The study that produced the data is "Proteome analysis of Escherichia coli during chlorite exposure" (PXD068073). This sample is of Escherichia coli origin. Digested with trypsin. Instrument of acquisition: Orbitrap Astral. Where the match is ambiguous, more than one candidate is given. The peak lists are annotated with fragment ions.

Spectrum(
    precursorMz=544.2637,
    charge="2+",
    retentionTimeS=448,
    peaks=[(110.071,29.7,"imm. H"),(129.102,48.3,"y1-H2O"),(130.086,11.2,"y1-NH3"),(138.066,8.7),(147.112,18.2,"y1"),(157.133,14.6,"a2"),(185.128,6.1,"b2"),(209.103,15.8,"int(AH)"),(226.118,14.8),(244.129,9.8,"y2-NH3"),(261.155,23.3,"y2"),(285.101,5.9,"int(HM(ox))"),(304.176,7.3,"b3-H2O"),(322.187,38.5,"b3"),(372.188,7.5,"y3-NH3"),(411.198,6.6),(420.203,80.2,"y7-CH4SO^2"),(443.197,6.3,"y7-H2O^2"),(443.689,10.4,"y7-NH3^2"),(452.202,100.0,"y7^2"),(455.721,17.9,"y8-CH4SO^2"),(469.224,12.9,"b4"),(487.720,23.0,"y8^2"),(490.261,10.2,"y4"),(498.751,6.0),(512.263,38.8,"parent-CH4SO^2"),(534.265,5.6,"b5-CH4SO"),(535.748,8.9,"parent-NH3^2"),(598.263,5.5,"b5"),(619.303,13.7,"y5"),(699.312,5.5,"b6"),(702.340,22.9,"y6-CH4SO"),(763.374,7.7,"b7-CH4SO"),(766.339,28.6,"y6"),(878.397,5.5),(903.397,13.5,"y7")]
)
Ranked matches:
#1 LAHM(ox)ETQNK 0.99
PTMs: oxidation on M4; Calculated monoisotopic mass: 1086.5128 Da; Source protein: Periplasmic chaperone Spy (spy, Q8XDZ4); Position in protein: 117-125; Measured neutral mass: 1086.513 Da; Order not fixed by the main ion series: none